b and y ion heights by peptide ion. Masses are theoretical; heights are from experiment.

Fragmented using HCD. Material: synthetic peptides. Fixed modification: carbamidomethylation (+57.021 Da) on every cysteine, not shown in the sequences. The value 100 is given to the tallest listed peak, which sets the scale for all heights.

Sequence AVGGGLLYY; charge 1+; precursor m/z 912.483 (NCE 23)
171.11 / 1 b2
182.08 / 1 y1
285.16 / 4 b4
342.18 / 3 b5
345.14 / 4 y2
455.26 / 49 b6
458.23 / 5 y3
568.35 / 100 b7
571.31 / 3 y4
628.33 / 2 y5
685.36 / 2 y6
731.41 / 80 b8
742.38 / 16 y7
841.45 / 1 y8

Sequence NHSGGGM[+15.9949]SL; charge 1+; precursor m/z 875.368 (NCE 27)
252.11 / 100 b2
339.14 / 71 b3
510.21 / 35 b6
624.27 / 84 y7
657.24 / 39 b7
761.32 / 35 y8

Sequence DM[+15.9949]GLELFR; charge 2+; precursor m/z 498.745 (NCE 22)
175.12 / 10 y1
263.07 / 55 b2
282.66 / 1 y4(2+)
320.09 / 21 b3
322.19 / 18 y2
339.20 / 1 y5(2+)
367.71 / 1 y6(2+)
433.18 / 13 b4
435.27 / 24 y3
441.23 / 13 y7(2+)
562.22 / 6 b5
564.31 / 49 y4
675.30 / 3 b6
677.40 / 10 y5
734.42 / 100 y6
822.37 / 1 b7

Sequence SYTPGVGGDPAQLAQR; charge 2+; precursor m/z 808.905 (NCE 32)
175.12 / 5 y1
251.10 / 21 b2
303.18 / 3 y2
352.15 / 8 b3
374.21 / 7 y3
449.74 / 1 y8(2+)
487.30 / 7 y4
506.22 / 1 b5
506.76 / 1 y10(2+)
556.30 / 2 y11(2+)
584.81 / 1 y12(2+)
605.29 / 2 b6
615.36 / 4 y5
633.33 / 75 y13(2+)
662.31 / 1 b7
683.86 / 10 y14(2+)
686.39 / 2 y6
783.45 / 100 y7
898.47 / 5 y8
955.50 / 12 y9
1012.52 / 55 y10
1111.59 / 9 y11
1168.61 / 14 y12
1265.66 / 28 y13
1366.71 / 2 y14

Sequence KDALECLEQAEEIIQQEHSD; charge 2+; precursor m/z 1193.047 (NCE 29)
221.08 / 2 y2
244.13 / 22 b2
315.17 / 16 b3
358.14 / 100 y3
428.25 / 26 b4
487.18 / 42 y4
557.29 / 50 b5
615.24 / 52 y5
644.30 / 2 b11(2+)
708.82 / 12 b12(2+)
717.32 / 30 b6
743.30 / 86 y6
765.36 / 6 b13(2+)
821.90 / 2 b14(2+)
830.41 / 49 b7
856.38 / 78 y7
885.93 / 2 b15(2+)
949.96 / 4 b16(2+)
959.45 / 56 b8
969.46 / 34 y8
1014.48 / 9 b17(2+)
1071.49 / 5 y18(2+)
1083.01 / 62 b18(2+)
1087.51 / 40 b9
1098.51 / 33 y9
1126.53 / 43 b19(2+)
1158.55 / 30 b10
1227.55 / 28 y10
1287.59 / 18 b11
1298.59 / 30 y11
1416.63 / 12 b12
1426.64 / 10 y12
1529.72 / 5 b13
1555.69 / 3 y13

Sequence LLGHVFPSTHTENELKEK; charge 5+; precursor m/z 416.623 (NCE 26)
147.11 / 22 y1
227.18 / 10 b2
259.17 / 44 y4(2+)
276.16 / 26 y2
376.53 / 21 y9(3+)
380.71 / 3 y6(2+)
404.25 / 34 y3
410.21 / 12 y10(3+)
421.26 / 18 b4
439.22 / 3 y11(3+)
445.23 / 24 y7(2+)
471.57 / 81 y12(3+)
495.76 / 42 y8(2+)
517.33 / 23 y4
520.32 / 11 b5
520.59 / 32 y13(3+)
521.59 / 2 b14(3+)
564.29 / 40 y9(2+)
599.30 / 7 y15(3+)
614.81 / 16 y10(2+)
618.31 / 19 y16(3+)
646.38 / 4 y5
658.33 / 36 y11(2+)
706.85 / 100 y12(2+)
717.36 / 9 b13(2+)
760.42 / 16 y6
780.39 / 13 y13(2+)
781.88 / 3 b14(2+)
829.92 / 3 y14(2+)
889.46 / 3 y7
990.51 / 10 y8

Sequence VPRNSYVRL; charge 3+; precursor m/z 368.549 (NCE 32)
132.10 / 6 y1
197.13 / 1 b2
288.20 / 5 y2
387.27 / 15 y3
454.26 / 7 y7(2+)
467.27 / 1 b4
502.79 / 100 y8(2+)
550.33 / 6 y4
554.30 / 2 b5
637.37 / 5 y5
717.37 / 9 b6
751.41 / 12 y6